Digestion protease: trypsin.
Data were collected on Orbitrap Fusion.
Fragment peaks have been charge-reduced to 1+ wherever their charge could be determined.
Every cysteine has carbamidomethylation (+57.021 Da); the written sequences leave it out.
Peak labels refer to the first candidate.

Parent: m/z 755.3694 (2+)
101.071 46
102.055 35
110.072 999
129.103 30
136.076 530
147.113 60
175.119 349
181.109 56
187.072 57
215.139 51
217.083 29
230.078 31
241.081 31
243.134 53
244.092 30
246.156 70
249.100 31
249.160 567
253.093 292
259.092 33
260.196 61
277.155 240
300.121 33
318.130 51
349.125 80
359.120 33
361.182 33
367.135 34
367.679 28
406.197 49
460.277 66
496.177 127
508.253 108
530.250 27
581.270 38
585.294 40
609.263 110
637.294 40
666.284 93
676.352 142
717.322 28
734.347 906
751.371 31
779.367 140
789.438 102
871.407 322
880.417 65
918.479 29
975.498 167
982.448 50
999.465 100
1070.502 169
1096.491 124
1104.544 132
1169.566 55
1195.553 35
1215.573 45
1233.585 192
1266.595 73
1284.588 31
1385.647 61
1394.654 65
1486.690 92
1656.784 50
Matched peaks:
102.055 → imm. E
129.103 → y1-H2O
136.076 → imm. Y
147.113 → y1
249.160 → a2
260.196 → y2
277.155 → b2
406.197 → b3
460.277 → y4
676.352 → y6
789.438 → y7
918.479 → y8
975.498 → y9
1104.544 → y10
1215.573 → y11-H2O
1233.585 → y11
Candidates, best first:
  YLEEGELSEAEIK (99%)
Molecular formula: C66H104N14O26 | Monoisotopic mass: 1508.7246 Da | Precursor error: -0.2 ppm | Explained intensity: 31% | Backbone bonds with an ion: 9 of 12 | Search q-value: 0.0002 | Order not fixed by the main ion series: Y1-L2, S8-E9, A10-E11